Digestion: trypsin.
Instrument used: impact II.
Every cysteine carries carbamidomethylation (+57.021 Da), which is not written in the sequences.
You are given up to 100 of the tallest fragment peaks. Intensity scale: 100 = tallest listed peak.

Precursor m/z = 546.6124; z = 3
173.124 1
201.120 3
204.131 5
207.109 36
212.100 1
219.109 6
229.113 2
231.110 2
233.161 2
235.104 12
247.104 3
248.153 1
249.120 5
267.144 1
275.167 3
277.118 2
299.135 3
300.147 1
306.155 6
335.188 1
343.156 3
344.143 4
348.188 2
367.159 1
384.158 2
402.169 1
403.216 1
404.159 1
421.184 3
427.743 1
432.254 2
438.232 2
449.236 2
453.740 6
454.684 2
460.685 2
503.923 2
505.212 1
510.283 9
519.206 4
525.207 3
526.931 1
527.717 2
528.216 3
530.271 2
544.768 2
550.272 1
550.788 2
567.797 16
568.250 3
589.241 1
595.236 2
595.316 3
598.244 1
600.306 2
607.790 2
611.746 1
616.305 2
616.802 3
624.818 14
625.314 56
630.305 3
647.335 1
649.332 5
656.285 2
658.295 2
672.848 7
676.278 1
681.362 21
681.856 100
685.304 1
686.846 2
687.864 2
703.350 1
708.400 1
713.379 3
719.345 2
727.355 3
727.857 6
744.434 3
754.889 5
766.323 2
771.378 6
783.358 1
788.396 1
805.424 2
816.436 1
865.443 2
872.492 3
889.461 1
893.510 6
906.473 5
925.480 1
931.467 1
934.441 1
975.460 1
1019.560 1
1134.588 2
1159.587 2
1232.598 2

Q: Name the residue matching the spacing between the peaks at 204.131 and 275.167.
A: Taking the difference yields 71.036, in agreement with alanine (A), residue mass 71.037.

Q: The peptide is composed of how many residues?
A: The peptide has 14 residues.

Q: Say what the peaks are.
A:
y2	204.131
a2	249.120
y3	275.167
b2	277.118
y7^2+	403.216
y4	438.232
y8^2+	453.740
y9^2+	510.283
y10^2+	567.797
y11-17^2+	616.305
y11^2+	624.818
y6	649.332
y12-17^2+	672.848
y12^2+	681.362
y13^2+	754.889
y7-17	788.396
y7	805.424
y8-17	889.461
y8	906.473
y9	1019.560
y10	1134.588

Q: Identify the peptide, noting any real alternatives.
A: [Acetyl]-SFLNDLTRPNYAGK
How sure: near certain
Also possible: -

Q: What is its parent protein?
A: Major capsid protein (gp32, A9J7B7), residues 2 to 15.